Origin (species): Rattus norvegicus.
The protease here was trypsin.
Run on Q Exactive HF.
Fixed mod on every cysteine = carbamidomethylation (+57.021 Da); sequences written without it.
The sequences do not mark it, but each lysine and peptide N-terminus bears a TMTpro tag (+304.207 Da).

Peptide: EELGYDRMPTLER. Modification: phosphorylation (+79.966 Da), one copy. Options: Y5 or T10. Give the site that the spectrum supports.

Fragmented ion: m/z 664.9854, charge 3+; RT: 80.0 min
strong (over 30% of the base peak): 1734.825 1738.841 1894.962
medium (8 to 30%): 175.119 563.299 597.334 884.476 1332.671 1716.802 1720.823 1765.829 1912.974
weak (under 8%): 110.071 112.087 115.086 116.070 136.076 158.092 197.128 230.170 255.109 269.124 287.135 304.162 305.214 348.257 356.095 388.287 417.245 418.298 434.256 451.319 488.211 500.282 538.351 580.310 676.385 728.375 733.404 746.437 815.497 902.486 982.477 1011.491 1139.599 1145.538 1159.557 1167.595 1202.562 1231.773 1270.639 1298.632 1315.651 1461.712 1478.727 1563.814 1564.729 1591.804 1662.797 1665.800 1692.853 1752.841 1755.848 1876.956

The ion evidence from b6+ at 1011.491, b7+ at 1167.595 and b8+ at 1298.632 matches a modified T10 and not a modification on Y5. It is on T10, making the peptide EELGYDRMPT[+79.9663]LER.

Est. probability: 99%
Peak labels: 112.087 imm R-NH3 | 136.076 imm Y | 158.092 y1-NH3+ | 175.119 y1+ | 287.135 y2-NH3+ | 304.162 y2+ | 305.214 tag ion | 417.245 y3+ | 434.256 b1+ | 500.282 y4-H3PO4+ | 563.299 b2+ | 597.334 y5-H3PO4+ | 676.385 b3+ | 728.375 y6-H3PO4+ | 733.404 b4+ | 884.476 y7-H3PO4+ | 1011.491 b6+ | 1139.599 a7+ | 1167.595 b7+ | 1270.639 a8+ | 1298.632 b8+ | 1332.671 y11-H3PO4+ | 1461.712 y12-H3PO4+ | 1478.727 b10-H3PO4+ | 1591.804 b11-H3PO4+